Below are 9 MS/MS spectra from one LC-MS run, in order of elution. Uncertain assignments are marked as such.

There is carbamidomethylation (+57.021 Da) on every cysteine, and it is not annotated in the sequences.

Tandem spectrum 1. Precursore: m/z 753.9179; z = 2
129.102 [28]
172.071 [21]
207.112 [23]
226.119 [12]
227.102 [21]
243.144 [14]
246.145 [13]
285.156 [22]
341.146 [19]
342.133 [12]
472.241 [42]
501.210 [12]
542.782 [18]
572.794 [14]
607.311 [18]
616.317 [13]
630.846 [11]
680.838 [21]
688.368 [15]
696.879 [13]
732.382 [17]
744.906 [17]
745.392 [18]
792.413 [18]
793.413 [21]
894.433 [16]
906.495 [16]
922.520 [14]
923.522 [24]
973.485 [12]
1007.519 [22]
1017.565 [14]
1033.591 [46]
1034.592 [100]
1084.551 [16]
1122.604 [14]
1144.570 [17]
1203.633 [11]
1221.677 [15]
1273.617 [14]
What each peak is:
y2 +NL	246.145
y4 +PE	472.241
b2 +NG	172.071
b3 +I	285.156
b7	792.413
b9 +LK	1033.591
internal PEN	341.146
b7 isotope	793.413
b9 isotope	1034.592
Leading candidate: NGIVHRDLKPENL selected as M+2 [very likely, 85%] / other [long shot, 15%]

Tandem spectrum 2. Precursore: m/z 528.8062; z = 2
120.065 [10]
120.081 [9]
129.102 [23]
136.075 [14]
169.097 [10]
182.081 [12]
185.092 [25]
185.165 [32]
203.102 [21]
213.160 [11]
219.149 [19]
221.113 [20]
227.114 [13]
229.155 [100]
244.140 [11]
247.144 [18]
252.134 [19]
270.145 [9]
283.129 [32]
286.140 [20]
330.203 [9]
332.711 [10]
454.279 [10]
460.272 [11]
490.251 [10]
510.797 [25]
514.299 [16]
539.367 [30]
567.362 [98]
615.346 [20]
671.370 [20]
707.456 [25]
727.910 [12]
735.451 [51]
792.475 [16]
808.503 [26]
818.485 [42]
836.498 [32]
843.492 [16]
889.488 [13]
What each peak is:
y1 +T	120.065
y2 +T	221.113
y5 +PAT	490.251
b2 +SR	244.140
b4 +PL	454.279
b5 +L	567.362
b6 2+ +P	332.711
b7 +A	735.451
b8 +T	836.498
y2-H2O	203.102
b2-NH3	227.114
b8-H2O	818.485
b9-H2O 2+	460.272
a5	539.367
a7	707.456
a8	808.503
internal PAT-H2O	252.134
internal PAT	270.145
Leading candidate: SRPLLPATTT [near certain, 99%]

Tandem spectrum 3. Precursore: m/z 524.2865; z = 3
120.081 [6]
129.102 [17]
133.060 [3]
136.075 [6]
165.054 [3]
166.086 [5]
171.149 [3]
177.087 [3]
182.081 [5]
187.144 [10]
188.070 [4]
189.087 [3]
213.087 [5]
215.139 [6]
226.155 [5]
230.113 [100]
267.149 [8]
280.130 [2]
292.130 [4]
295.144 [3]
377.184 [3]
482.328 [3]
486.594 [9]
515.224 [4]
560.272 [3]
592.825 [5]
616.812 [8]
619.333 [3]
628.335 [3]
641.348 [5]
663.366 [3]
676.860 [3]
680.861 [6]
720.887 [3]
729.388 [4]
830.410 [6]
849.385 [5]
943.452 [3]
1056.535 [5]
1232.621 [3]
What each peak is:
y2 +AS	177.087
y10 2+	560.272
y11 +L	1232.621
y11 2+	616.812
y12 2+ +K	680.861
y13 2+ +P	729.388
y13 3+	486.594
Leading candidate: LPKLDELRDEGKAS [very likely, 90%]

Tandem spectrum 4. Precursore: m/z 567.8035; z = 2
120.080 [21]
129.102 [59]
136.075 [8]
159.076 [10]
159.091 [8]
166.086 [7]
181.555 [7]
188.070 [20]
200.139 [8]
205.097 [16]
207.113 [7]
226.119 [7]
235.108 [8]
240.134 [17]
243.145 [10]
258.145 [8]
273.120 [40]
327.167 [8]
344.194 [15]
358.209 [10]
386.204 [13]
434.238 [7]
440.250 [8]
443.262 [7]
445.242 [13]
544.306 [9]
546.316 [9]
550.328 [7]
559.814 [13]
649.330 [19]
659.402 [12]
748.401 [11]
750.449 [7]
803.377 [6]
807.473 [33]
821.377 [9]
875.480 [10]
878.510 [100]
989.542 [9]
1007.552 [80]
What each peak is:
y1 +W	205.097
y3 +KT	434.238
y5 +TN	649.330
y6 +V	748.401
b2 +TG	159.076
b3 +N	273.120
b4 +L	386.204
a4	358.209
imm. W	159.091
Leading candidate: TGNLVTNKTW selected as M+1 [near certain, 99%]

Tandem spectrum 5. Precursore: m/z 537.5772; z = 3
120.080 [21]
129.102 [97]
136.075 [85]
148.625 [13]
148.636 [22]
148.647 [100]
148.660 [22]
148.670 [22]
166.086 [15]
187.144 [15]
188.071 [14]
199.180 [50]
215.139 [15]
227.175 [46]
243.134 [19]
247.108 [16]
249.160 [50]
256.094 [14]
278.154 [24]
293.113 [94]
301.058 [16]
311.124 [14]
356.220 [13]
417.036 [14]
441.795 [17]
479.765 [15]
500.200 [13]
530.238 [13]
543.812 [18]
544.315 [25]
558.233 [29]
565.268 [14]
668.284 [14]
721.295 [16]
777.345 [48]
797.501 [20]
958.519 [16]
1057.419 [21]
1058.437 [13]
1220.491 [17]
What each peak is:
y2 +KM	278.154
y5 +TGE	565.268
y7 +PD	777.345
a2	249.160
internal PDTGE	500.200
imm. F	120.080
imm. Y	136.075
Leading candidate: IYDSAFHPDTGEKM [long shot, 30%] / LYDSAFHPDTGEKM [long shot, 30%] / other [toss-up, 40%]
These differ only by I and L, which have the same mass.

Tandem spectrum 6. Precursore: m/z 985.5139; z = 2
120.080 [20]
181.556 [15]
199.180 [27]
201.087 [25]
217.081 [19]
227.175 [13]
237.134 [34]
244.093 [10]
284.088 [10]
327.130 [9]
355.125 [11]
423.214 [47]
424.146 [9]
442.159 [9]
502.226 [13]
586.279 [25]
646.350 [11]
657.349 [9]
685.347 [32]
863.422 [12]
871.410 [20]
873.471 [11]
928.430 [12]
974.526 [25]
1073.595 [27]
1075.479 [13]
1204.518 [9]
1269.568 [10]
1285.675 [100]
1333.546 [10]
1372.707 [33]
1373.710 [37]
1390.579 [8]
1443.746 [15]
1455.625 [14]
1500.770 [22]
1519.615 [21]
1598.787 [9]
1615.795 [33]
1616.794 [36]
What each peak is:
y6	646.350
y8 +NI	873.471
y9 +T	974.526
y10 +V	1073.595
y12 +PD	1285.675
y13 +S	1372.707
y14 +A	1443.746
y15 +G	1500.770
y16 +N(deam)	1615.795
b2 +LL	227.175
b7	685.347
y17-H2O 2+	863.422
a2	199.180
internal QN(deam)	244.093
y13 isotope	1373.710
y16 isotope	1616.794
Leading candidate: LLQN(deam)GASPDVTNIRGETAL [very likely, 90%]

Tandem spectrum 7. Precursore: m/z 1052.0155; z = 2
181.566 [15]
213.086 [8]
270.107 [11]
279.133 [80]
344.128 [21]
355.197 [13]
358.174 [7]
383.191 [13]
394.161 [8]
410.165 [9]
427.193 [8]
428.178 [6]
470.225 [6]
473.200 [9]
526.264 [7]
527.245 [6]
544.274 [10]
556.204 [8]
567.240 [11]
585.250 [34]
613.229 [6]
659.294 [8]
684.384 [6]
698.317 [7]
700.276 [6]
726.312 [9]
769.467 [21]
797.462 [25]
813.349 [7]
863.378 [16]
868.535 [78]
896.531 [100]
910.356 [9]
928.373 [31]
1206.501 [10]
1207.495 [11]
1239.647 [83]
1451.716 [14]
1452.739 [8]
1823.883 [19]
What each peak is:
y2 +PY	279.133
y3 +D	394.161
y8	863.378
y11 +PMD	1206.501
b6	684.384
b7 +L	797.462
b8 +V	896.531
b11 +PMD	1239.647
b13 +PN(deam)	1451.716
b17	1823.883
a7	769.467
a8	868.535
internal DP	213.086
internal PN(deam)G	270.107
internal PMD	344.128
internal PN(deam)GL	383.191
internal PN(deam)GLS	470.225
internal PMDPN(deam)	556.204
internal PN(deam)GLSD	585.250
internal PMDPN(deam)G	613.229
y11 isotope	1207.495
Leading candidate: VRDAKNLVPMDPN(deam)GLSDPY selected as M+1 [very likely, 90%]

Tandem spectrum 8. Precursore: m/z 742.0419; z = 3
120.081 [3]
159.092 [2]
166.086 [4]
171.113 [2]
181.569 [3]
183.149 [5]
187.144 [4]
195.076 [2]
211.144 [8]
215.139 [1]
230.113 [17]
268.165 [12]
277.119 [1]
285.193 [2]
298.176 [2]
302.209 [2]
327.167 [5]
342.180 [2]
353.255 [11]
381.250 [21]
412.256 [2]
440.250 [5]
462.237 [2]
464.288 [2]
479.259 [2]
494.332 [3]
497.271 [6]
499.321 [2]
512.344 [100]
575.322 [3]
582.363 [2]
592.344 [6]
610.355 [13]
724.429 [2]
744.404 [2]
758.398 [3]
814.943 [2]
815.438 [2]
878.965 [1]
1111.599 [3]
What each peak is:
y1 +F	166.086
b2 +TL	215.139
b14 2+	758.398
b15 2+ +L	814.943
b16 2+ +Q	878.965
y2-H2O	277.119
a2	187.144
imm. F	120.081
b15 2+ isotope	815.438
Leading candidate: TLGGQKCSVIRDSLLQDGEF selected as M+1 [very likely, 90%]

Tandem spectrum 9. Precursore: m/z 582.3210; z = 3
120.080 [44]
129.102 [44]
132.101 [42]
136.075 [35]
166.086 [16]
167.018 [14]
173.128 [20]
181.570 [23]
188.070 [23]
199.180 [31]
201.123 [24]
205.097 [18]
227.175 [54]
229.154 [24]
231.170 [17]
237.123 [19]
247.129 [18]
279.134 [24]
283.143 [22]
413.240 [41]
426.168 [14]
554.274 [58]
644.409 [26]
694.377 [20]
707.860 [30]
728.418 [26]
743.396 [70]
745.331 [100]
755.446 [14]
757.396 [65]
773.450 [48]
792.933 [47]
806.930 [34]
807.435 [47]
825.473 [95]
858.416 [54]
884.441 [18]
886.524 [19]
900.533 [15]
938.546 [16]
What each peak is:
y1 +L	132.101
y2 +V	231.170
y6	644.409
y7 +E	773.450
y8 +L	886.524
b6	745.331
b7 +L	858.416
b12 2+	707.860
b13 2+ +V	757.396
b14 2+ +V	806.930
y7-H2O	755.446
internal ADLL	413.240
b14 2+ isotope	807.435
Leading candidate: RLECADLLETRGVVL selected as M+1 [near certain, 99%]

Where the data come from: Sample: Homo sapiens. The study determines cryo-EM structures of assembled TDP-43 filaments from prefrontal cortex of individuals with type A FTLD-TDP. Mass spectrometry of the sarkosyl-insoluble, pronase-treated filament fraction was used to identify post-translational modifications of assembled TDP-43. The two runs are STAGE-tip fractions of chymotryptic digests; there is no control group. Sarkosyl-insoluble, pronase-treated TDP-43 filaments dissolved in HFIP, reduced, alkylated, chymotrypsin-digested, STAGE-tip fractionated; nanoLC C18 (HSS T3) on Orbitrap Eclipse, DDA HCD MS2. Digestion enzyme: chymotrypsin. Note that the data were acquired on Orbitrap Eclipse with HCD fragmentation.